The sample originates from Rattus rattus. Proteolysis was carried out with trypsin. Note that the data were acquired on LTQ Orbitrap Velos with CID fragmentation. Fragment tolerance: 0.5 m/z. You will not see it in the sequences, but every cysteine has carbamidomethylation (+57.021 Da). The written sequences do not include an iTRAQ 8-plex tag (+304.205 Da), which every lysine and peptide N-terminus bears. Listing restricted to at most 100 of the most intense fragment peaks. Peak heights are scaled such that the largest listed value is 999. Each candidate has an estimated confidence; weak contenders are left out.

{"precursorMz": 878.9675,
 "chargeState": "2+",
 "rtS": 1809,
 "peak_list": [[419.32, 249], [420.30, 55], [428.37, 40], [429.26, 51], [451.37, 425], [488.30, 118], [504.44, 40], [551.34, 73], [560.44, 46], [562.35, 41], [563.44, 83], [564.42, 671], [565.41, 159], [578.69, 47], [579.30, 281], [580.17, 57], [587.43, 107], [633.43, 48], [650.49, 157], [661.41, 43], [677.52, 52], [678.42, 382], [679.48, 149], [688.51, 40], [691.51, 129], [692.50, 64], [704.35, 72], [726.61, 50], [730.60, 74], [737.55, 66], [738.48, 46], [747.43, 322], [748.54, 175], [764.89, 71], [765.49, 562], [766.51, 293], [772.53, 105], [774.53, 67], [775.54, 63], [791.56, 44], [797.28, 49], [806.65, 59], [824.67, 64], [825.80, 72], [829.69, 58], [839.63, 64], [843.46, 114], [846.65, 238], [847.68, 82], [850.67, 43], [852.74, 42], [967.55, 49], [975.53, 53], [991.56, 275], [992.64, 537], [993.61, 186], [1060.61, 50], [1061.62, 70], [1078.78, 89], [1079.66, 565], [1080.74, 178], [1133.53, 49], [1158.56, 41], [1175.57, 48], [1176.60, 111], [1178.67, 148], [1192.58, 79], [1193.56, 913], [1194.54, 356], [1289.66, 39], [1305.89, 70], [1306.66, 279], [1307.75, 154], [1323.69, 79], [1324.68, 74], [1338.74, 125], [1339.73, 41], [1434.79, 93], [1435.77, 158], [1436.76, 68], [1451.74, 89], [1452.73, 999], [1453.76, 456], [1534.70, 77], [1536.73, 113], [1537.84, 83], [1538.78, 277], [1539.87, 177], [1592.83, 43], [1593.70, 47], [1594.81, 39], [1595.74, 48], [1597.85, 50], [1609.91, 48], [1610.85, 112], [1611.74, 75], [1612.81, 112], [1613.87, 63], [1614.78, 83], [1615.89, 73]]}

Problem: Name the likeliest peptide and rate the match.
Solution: NCVSPESDIK
Probability correct: 0.99

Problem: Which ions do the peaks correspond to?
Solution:
419.32  b1
420.30  b1 13C
451.37  y1
551.34  a2
562.35  b2-NH3
564.42  y2
565.41  y2 13C
579.30  b2
580.17  b2 13C
650.49  a3
678.42  b3
679.48  y3
747.43  b4-H2O
765.49  b4
766.51  y4
975.53  y6-NH3
991.56  b6
992.64  y6
993.61  y6 13C
1060.61  b7-H2O
1079.66  y7
1080.74  y7 13C
1175.57  b8-H2O
1176.60  b8-NH3
1178.67  y8
1193.56  b8
1194.54  b8 13C
1289.66  b9-NH3
1306.66  b9
1307.75  b9 13C
1338.74  y9
1339.73  y9 13C